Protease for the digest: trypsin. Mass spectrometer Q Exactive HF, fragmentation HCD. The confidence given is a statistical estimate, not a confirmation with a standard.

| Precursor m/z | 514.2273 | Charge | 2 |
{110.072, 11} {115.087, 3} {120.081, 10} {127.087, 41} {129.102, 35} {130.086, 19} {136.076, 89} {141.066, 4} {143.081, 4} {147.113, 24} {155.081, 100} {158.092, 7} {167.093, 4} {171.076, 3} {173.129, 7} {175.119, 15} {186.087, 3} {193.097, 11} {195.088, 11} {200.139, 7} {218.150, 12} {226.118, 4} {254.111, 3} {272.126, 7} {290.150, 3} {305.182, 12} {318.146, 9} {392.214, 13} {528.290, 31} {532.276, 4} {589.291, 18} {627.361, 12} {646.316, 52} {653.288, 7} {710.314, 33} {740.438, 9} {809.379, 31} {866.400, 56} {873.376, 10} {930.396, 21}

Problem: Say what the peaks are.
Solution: 147.113 (y1), 218.150 (y2), 305.182 (y3), 392.214 (y4), 653.288 (y7), 710.314 (y8), 873.376 (y9), 930.396 (y10), 155.081 (b2), 318.146 (b3), 129.102 (y1-H2O), 130.086 (y1-NH3), 200.139 (y2-H2O), 532.276 (y6-CH4SO), 589.291 (y7-CH4SO), 646.316 (y8-CH4SO), 809.379 (y9-CH4SO), 866.400 (y10-CH4SO), 127.087 (a2), 290.150 (a3), 136.076 (imm(Y))

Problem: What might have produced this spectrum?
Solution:
1) PGYGGGM[Oxidation]SSAK, probability 0.99